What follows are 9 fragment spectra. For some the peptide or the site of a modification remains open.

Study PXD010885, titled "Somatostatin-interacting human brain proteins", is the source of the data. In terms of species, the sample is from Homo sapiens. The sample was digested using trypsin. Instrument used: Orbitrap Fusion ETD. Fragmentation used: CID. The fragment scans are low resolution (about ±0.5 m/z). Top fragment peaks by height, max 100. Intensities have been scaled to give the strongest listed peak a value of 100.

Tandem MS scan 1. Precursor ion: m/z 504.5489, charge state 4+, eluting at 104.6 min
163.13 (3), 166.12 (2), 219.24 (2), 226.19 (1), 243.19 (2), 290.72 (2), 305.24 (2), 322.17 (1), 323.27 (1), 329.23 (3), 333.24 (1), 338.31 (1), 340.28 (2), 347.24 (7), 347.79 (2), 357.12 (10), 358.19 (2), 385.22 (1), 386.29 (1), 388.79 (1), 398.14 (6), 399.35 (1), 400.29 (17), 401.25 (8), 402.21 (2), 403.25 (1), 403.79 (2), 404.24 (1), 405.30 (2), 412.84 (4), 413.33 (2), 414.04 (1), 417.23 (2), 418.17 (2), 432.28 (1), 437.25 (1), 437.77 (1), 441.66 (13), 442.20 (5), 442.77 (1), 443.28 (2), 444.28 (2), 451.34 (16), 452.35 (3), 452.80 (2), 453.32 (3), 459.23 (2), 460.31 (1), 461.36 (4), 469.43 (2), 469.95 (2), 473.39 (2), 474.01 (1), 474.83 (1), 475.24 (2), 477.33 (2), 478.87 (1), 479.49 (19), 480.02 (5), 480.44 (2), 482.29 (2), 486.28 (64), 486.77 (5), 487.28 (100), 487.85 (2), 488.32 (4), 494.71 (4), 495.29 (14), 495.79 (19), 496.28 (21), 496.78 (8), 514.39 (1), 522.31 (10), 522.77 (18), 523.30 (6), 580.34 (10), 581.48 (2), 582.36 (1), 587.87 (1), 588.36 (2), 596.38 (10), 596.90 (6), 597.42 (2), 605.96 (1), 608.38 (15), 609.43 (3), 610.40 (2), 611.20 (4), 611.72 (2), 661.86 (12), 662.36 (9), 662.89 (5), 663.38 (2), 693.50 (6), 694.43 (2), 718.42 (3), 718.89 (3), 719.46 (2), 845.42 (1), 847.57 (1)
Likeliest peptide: LAAELNK[+304.2054]FMLEK[+304.2054] - 0.99
Ion assignments: 486.28 is y5++; 522.77 is b7++; 451.34 is y1; 661.86 is b9++; 580.34 is y2; 596.38 is b8++; 693.50 is y3; 452.35 is y1 isotope; 718.42 is b10++; 581.48 is y2 isotope; 694.43 is y3 isotope

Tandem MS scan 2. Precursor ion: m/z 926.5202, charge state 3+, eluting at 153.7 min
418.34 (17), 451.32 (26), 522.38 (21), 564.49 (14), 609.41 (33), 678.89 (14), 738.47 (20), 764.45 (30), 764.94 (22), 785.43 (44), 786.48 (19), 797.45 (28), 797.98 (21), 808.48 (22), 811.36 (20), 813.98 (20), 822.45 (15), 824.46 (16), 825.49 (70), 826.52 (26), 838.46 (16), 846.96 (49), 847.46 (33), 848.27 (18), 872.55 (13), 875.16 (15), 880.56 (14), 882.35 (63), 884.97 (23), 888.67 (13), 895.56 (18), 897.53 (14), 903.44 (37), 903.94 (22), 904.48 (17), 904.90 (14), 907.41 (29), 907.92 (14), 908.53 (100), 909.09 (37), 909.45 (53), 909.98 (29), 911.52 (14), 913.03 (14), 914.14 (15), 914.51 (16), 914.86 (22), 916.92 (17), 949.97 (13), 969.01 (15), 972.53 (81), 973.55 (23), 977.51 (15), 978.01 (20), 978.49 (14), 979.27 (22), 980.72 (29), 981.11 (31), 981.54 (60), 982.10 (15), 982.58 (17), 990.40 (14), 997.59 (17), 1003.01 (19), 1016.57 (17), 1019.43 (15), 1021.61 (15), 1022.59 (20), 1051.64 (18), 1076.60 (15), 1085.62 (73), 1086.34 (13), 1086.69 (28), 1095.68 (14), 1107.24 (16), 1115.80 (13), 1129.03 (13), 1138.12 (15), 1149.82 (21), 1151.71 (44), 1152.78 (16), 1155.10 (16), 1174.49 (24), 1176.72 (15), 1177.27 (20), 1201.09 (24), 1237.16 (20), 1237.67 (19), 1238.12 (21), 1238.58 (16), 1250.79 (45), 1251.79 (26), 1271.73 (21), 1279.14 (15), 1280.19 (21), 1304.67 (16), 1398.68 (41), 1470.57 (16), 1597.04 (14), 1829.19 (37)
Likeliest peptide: [+304.2054]-IFGYPVGIVGNN[+0.9840]GVLFSESAK[+304.2054] - 0.90; or [+304.2054]-IFGYPVGIVGN[+0.9840]NGVLFSESAK[+304.2054] - 0.05
The fragments leave the site open.
Ion assignments under the best match: 972.53 is y6; 1085.62 is y7; 825.49 is y5; 981.54 is b6; 846.96 is b14++; 1250.79 is b9; 1151.71 is b8; 785.43 is b4; 903.44 is b15++; 609.41 is y3; 764.45 is y12++; 797.45 is b13++; 451.32 is y1; 1251.79 is b9 isotope; 826.52 is y5 isotope; 973.55 is y6 isotope; 808.48 is y5-NH3; 522.38 is y2; 813.98 is y13++; 738.47 is y4; 786.48 is b4 isotope; 418.34 is b1; 1107.24 is y19++; 1155.10 is b20-H2O++; 1152.78 is b8 isotope; 977.51 is b16++; 678.89 is y10++

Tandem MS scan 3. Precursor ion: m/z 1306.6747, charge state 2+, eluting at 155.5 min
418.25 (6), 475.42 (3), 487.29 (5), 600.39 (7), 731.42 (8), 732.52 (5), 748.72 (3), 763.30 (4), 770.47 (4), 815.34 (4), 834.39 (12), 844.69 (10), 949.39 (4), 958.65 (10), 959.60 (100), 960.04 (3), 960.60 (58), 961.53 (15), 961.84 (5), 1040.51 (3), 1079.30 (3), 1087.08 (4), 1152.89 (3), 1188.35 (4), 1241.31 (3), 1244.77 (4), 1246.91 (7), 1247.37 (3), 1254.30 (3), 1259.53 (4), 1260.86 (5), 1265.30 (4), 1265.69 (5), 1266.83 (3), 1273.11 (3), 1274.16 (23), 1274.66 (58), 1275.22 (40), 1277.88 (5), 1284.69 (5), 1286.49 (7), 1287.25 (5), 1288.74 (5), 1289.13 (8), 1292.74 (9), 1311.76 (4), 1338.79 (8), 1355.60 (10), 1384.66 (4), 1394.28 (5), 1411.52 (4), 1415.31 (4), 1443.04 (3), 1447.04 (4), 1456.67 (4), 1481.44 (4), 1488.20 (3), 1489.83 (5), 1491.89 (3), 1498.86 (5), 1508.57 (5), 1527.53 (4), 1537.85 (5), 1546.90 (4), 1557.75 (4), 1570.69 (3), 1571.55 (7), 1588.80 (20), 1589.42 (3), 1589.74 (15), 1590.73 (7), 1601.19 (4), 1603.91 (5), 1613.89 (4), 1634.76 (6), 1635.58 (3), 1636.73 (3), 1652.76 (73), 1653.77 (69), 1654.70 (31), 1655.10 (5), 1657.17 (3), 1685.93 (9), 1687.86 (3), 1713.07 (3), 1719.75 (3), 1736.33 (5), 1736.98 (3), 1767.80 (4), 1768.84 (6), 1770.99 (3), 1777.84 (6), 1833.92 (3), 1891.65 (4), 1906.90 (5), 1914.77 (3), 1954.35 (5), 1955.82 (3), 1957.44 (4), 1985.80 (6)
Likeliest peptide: [+304.2054]-ISLLLDPGSFVESDM[+15.9949]FVEHR selected as M+1 - 0.90
Ion assignments: 959.60 is b6; 1652.76 is y14; 1653.77 is y14 isotope; 834.39 is y6; 844.69 is b5; 731.42 is b4; 600.39 is b3-H2O; 418.25 is b1; 1634.76 is y14-H2O; 487.29 is b2-H2O; 1906.90 is b15-H2O; 1767.80 is y15; 949.39 is y7; 1635.58 is y14-H2O isotope

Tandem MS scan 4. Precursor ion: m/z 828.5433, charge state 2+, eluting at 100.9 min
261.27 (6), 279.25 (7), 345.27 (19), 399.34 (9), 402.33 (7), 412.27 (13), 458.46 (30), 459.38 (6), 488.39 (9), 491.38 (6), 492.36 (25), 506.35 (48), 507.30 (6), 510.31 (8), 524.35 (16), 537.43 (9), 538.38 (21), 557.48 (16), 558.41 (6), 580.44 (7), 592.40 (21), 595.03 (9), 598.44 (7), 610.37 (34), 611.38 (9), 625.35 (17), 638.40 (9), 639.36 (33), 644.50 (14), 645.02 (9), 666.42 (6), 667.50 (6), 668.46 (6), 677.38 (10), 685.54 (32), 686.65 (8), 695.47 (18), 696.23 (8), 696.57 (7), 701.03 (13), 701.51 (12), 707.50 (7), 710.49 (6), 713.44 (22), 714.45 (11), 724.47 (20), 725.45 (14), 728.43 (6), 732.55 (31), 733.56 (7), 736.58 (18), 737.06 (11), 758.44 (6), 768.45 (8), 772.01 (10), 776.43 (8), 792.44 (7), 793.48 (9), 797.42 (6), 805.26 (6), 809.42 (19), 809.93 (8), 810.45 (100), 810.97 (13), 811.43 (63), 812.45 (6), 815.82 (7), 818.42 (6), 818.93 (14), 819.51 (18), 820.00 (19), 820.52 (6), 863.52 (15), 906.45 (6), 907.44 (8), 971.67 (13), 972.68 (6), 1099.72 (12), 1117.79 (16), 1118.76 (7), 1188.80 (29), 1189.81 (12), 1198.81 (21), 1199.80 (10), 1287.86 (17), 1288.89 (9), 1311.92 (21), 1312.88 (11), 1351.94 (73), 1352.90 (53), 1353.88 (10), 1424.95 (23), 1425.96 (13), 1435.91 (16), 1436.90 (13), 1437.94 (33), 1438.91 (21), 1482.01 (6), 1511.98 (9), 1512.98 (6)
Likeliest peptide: LAAIVAK[+304.2054]QVLLGR - 0.99
Ion assignments: 685.54 is y6; 458.46 is y4; 1188.80 is y8; 1424.95 is b11; 1311.92 is b10; 1198.81 is b9; 345.27 is y3; 736.58 is y11++; 819.51 is precursor-H2O++; 1287.86 is y9; 557.48 is y5; 1117.79 is y7; 644.50 is y9++; 971.67 is b7; 1425.96 is b11 isotope; 701.03 is y10++; 1099.72 is b8; 1189.81 is y8 isotope; 1312.88 is b10 isotope; 1199.80 is b9 isotope; 772.01 is y12++; 595.03 is y8++; 1288.89 is y9 isotope; 686.65 is y6 isotope; 1118.76 is y7 isotope; 668.46 is y6-NH3; 1482.01 is b12; 667.50 is y6-H2O; 972.68 is b7 isotope; 459.38 is y4 isotope; 558.41 is y5 isotope

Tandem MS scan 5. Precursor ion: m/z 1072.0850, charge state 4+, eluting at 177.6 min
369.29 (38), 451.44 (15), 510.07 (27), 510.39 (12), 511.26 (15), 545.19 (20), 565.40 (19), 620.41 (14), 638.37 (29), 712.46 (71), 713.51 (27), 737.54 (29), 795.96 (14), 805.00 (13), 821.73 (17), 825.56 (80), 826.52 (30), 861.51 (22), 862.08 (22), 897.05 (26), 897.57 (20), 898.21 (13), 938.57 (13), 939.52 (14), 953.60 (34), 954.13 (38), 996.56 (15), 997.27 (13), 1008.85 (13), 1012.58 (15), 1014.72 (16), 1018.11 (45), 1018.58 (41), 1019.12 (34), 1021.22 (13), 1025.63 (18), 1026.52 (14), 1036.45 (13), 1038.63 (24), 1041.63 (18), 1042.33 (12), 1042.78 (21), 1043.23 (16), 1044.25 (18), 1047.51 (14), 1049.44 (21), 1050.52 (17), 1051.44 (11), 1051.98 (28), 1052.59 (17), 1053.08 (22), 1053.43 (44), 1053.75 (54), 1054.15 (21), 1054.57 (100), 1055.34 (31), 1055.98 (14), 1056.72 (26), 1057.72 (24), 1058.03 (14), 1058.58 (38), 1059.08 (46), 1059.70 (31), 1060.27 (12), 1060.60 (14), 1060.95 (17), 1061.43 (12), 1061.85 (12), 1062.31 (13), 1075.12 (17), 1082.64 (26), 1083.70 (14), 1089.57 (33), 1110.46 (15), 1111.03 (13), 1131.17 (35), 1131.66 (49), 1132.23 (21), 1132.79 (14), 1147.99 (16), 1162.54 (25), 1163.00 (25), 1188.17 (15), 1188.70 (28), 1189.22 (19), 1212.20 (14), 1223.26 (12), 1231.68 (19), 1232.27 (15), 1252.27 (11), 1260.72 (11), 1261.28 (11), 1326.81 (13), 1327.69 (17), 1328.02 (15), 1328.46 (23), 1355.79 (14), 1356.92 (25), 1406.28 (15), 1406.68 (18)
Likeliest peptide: [+304.2054]-K[+304.2054]PPTFGDASVIALELLNSGYEFDEGSIIFNK[+304.2054] selected as M+1 - 0.55; or [+304.2054]-K[+304.2054]PPTFGDASVIALELLN[+0.9840]SGYEFDEGSIIFNK[+304.2054] - 0.15; or something unlisted - 0.30
A deamidated peptide is hard to tell from a heavier isotope of the unmodified one.
Ion assignments under the best match: 825.56 is y4; 712.46 is y3; 1131.66 is b16++; 1018.11 is b14++; 369.29 is b1++; 953.60 is b13++; 826.52 is y4 isotope; 737.54 is b1; 713.51 is y3 isotope; 1082.64 is y7; 897.05 is b12++; 861.51 is b11++; 1231.68 is b18++; 565.40 is y2; 1025.63 is y6; 1014.72 is b4-H2O; 1406.28 is b21++; 1188.17 is b17++; 1012.58 is y15++; 451.44 is y1; 1083.70 is y7 isotope; 1026.52 is y6 isotope; 805.00 is b10++; 938.57 is y5; 1326.81 is y9

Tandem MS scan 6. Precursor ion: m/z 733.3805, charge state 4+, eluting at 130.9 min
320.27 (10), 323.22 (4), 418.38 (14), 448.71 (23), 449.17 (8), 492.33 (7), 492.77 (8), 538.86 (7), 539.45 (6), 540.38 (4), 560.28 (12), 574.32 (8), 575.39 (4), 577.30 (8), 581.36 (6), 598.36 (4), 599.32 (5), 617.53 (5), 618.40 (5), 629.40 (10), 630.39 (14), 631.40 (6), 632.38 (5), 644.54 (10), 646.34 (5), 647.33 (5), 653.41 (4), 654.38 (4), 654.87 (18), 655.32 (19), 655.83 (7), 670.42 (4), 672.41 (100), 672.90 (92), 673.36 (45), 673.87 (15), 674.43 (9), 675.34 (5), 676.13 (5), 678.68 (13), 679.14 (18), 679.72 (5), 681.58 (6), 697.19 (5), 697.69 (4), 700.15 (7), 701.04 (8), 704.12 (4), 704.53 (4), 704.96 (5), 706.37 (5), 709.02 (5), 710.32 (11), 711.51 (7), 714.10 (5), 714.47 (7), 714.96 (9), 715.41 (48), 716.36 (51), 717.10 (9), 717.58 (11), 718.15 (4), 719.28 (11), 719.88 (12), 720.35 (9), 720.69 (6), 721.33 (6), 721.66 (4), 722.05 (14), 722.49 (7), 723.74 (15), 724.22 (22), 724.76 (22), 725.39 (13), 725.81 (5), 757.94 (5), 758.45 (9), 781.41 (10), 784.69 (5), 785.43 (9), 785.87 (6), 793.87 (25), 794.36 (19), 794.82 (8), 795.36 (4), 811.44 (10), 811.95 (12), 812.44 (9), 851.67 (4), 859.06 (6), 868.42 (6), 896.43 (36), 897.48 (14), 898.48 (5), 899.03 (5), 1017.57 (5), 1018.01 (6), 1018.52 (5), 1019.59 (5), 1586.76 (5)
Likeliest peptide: [+304.2054]-IYAEDPSNNFMPVAGPLVHLSTPR selected as M+1 - 0.50; or [+304.2054]-IYAEDPSN[+0.9840]NFMPVAGPLVHLSTPR - 0.40; or [+304.2054]-IYAEDPSNN[+0.9840]FMPVAGPLVHLSTPR - 0.05
A deamidated peptide is hard to tell from a heavier isotope of the unmodified one.
Ion assignments under the best match: 672.41 is y13++; 896.43 is b5; 448.71 is y13+++ or b5++; 654.87 is b9++; 897.48 is b5 isotope; 418.38 is b1; 710.32 is y6; 811.44 is y15++; 781.41 is b4; 717.10 is y20+++; 581.36 is b2; 1017.57 is y19++; 1019.59 is y9; 1586.76 is b11

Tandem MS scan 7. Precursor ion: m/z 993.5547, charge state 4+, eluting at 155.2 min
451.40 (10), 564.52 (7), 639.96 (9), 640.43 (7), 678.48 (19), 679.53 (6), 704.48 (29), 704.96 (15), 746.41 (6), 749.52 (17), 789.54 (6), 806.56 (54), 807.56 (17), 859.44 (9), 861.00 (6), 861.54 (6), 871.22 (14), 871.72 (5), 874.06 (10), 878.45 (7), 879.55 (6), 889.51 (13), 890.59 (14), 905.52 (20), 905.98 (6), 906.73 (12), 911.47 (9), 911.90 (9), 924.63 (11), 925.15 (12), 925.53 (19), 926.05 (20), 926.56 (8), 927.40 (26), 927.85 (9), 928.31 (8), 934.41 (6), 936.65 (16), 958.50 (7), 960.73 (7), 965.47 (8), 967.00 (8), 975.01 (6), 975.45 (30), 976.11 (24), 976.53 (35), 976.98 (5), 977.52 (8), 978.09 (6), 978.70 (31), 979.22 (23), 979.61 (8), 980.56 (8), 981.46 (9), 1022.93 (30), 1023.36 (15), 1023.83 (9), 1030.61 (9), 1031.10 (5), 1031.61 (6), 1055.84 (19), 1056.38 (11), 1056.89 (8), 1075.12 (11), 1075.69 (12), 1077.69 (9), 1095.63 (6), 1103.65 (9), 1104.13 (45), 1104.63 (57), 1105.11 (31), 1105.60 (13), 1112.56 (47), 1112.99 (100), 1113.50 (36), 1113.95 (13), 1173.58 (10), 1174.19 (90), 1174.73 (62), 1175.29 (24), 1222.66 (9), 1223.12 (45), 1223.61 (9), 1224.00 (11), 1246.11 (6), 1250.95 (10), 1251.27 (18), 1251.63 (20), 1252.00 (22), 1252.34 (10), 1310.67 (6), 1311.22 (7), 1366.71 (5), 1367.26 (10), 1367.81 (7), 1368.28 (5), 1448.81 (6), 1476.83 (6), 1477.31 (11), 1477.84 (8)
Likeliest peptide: [+304.2054]-K[+304.2054]LDVTIEPSEEPLFPADELYGIVGANLK[+304.2054] selected as M+1 - 0.90
Ion assignments: 806.56 is y5; 1104.13 is b14++; 704.48 is b7++; 905.52 is y6; 678.48 is y3; 925.53 is b11++; 807.56 is y5 isotope; 749.52 is y4; 1075.69 is y8; 451.40 is y1; 639.96 is b6++; 1030.61 is b13++; 564.52 is y2; 679.53 is y3 isotope; 861.00 is b10++; 1366.71 is b19++

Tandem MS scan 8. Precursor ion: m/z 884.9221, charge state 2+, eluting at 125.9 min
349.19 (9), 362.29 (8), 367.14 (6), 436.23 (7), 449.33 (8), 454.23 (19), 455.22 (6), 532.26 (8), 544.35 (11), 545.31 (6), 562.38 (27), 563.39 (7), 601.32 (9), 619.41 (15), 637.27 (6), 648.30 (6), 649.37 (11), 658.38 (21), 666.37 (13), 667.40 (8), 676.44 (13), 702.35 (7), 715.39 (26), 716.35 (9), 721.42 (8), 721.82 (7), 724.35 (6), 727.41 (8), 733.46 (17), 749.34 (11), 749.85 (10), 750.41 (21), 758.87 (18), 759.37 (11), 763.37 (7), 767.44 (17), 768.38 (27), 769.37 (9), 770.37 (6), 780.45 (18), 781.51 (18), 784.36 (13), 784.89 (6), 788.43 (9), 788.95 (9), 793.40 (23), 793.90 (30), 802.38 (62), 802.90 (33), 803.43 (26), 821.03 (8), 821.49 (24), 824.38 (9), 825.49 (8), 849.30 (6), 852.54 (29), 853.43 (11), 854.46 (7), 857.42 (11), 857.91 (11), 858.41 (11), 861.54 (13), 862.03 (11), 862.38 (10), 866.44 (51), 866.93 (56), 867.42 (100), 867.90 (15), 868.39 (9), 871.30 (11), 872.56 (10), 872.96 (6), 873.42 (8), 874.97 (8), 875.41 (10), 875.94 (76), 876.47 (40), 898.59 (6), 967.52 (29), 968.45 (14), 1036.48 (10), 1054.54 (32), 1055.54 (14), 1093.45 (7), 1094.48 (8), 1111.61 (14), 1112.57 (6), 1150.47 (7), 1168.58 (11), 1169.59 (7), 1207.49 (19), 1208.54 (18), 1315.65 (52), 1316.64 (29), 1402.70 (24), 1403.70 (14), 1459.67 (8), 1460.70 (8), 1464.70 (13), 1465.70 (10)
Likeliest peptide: [+304.2054]-GSLGGGFSSGGFSGGSF - 0.99
Ion assignments: 875.94 is precursor-H2O++; 802.38 is y9; 1315.65 is b12; 1054.54 is b9; 1316.64 is b12 isotope; 967.52 is b8; 852.54 is a7; 562.38 is b3; 715.39 is b6-H2O or y8; 1402.70 is b13; 658.38 is b5-H2O or y7; 1207.49 is y14; 454.23 is y5; 1208.54 is y14 isotope; 733.46 is b6; 619.41 is b4; 1055.54 is b9 isotope; 1403.70 is b13 isotope; 1111.61 is b10; 968.45 is b8 isotope; 676.44 is b5; 784.36 is y9-H2O; 544.35 is b3-H2O; 1168.58 is b11; 1036.48 is y11; 601.32 is y6; 349.19 is y4-H2O; 362.29 is b1; 449.33 is b2; 1460.70 is b14 isotope; 1459.67 is b14; 1169.59 is b11 isotope; 563.39 is b3 isotope; 1093.45 is y12; 436.23 is y5-H2O; 1150.47 is y13; 648.30 is a5; 1112.57 is b10 isotope; 455.22 is y5 isotope; 367.14 is y4

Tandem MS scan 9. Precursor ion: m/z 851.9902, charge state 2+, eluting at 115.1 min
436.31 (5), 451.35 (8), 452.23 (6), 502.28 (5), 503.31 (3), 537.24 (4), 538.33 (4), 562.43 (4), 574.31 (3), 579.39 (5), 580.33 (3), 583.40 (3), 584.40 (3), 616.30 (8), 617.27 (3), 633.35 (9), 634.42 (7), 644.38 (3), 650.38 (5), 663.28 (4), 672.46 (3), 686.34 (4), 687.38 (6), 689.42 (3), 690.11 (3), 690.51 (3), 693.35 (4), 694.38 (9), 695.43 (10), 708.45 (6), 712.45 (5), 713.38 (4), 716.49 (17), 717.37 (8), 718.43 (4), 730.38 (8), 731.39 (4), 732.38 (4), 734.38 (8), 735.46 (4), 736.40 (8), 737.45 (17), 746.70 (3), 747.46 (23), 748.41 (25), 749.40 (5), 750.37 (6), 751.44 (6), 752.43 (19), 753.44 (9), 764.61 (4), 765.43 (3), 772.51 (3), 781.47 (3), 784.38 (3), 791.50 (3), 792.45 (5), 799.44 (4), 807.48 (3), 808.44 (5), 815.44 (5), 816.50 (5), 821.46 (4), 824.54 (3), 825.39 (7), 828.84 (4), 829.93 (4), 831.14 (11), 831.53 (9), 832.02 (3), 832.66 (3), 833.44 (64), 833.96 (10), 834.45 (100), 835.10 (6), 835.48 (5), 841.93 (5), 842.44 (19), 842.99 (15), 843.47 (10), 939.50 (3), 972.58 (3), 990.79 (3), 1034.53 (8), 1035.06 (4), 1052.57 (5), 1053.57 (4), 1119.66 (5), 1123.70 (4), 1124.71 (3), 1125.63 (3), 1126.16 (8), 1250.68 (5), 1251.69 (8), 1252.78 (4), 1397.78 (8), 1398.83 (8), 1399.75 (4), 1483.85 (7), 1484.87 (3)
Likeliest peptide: [+304.2054]-FMELNLAQK[+304.2054] selected as M+1 - 0.90
Ion assignments: 842.44 is precursor-H2O++; 633.35 is y3-NH3; 694.38 is b3-H2O; 1034.53 is b6-H2O; 451.35 is y1; 1251.69 is b8; 825.39 is b4; 1250.68 is y8; 1119.66 is y7; 579.39 is y2; 1052.57 is b6; 712.45 is b3; 650.38 is y3; 1252.78 is b8 isotope; 1123.70 is b7; 807.48 is b4-H2O; 583.40 is b2; 939.50 is b5; 1124.71 is b7 isotope